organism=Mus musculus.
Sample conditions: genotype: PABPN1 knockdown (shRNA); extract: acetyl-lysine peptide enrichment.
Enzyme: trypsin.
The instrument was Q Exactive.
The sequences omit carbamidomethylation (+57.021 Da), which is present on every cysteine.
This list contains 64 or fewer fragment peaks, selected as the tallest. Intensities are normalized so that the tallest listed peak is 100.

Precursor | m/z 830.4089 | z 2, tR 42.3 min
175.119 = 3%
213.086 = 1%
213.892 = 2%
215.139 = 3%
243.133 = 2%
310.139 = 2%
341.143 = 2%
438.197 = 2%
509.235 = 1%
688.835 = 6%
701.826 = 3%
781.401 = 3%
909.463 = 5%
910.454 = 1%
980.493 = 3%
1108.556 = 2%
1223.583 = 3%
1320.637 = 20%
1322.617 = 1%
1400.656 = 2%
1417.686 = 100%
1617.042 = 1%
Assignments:
- 175.119: y1+
- 213.086: int PD
- 215.139: a2+
- 243.133: b2+
- 310.139: int PPD
- 341.143: int PDQ
- 438.197: int PPDQ
- 509.235: int PPDQA
- 781.401: y5+
- 909.463: y6+
- 980.493: y7+
- 1108.556: y8+
- 1223.583: y9+
- 1320.637: y10+
- 1400.656: y11-NH3+
- 1417.686: y11+
Proposed peptide: ELPPDQAQYCIK[Acetyl]R
Confidence in the match: secure
Modifications: acetylation on K12
Chemical formula: C72H114N20O23S
Calculated mass: 1658.8086 Da
Mass error: -3.2 ppm
Explained intensity: 92%
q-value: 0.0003
Order not fixed by the main ion series: E1-L2, Y9-K12